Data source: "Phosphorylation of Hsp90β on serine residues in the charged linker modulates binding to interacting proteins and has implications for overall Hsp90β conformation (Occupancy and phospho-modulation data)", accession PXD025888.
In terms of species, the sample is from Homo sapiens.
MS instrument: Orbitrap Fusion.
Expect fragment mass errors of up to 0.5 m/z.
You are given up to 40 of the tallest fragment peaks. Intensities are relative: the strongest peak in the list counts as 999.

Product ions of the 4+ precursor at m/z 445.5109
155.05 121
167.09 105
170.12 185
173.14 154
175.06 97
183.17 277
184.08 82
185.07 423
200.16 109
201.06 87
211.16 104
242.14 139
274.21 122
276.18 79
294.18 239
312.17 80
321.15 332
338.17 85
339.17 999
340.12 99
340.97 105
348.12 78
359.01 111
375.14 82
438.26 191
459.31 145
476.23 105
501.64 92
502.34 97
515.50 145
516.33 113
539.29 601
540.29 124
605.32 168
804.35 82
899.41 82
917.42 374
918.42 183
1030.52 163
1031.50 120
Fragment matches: 185.07 y1, 242.14 y2, 339.17 y3, 170.12 y3++, 438.26 y4, 539.29 y5, 375.14 y7++, 917.42 b8, 459.31 b8++, 1030.52 b9, 167.09 y1-H2O, 321.15 y3-H2O, 899.41 b8-H2O, 540.29 y5 iso1, 918.42 b8 iso1, 1031.50 b9 iso1
Leading candidate: IK[Label:13C(6)15N(2)]K[Label:13C(6)15N(2)]EEDSAIPITVPGR[Label:13C(6)15N(4)] - secure
Monoisotopic mass: 1778.0148 Da
Explained intensity: 60%
Bonds covered: 7 of 15
Order not fixed by the main ion series: I1-A8, P10-I11